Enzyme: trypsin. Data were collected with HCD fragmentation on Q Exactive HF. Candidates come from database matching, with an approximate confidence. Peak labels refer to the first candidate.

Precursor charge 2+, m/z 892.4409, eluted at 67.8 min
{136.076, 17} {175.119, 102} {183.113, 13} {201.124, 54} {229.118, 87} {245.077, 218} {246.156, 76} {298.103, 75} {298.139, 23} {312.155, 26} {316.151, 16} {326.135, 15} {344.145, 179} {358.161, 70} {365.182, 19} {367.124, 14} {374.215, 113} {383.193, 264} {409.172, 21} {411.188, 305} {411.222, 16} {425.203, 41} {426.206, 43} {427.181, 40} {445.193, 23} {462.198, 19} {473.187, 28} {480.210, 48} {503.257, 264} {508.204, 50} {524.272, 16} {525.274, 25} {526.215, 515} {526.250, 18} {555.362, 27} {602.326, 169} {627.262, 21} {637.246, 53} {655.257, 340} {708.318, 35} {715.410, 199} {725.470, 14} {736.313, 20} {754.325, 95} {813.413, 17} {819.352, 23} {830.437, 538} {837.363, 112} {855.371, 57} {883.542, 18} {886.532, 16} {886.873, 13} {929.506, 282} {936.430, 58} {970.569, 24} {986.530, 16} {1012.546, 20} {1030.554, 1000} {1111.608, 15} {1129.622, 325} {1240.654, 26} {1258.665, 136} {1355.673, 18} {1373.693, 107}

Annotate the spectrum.
175.12  y1 +R
246.16  y2 +A
374.22  y3 +Q
503.26  y4 +E
602.33  y5 +V
715.41  y6 +L
830.44  y7 +D
929.51  y8 +V
1030.55  y9 +T
1129.62  y10 +V
1258.67  y11 +E
1373.69  y12 +D
298.10  b3 +[Gln->pyro-Glu]-QAD
411.19  b4 +L
526.22  b5 +D
655.26  b6 +E
754.33  b7 +V
855.37  b8 +T
813.41  y7-NH3
1012.55  y9-H2O
1111.61  y10-H2O
1240.65  y11-H2O
1355.67  y12-H2O
508.20  b5-H2O
637.25  b6-H2O
736.31  b7-H2O
837.36  b8-H2O
936.43  b9-H2O
383.19  a4
627.26  a6
183.11  int VT-H2O
201.12  int VT
229.12  int DL
245.08  int DE
298.14  int TVD-H2O
316.15  int TVD
344.15  int DLD
358.16  int LDE
445.19  int DEVT
473.19  int DLDE

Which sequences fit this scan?
* [Gln->pyro-Glu]-QADLDEVTVDLVEQAR, probability 0.99

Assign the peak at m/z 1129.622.
m/z 1129.622 is y10: the last 10 residues (VTVDLVEQAR), charge 1+.

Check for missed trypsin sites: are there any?
None were missed.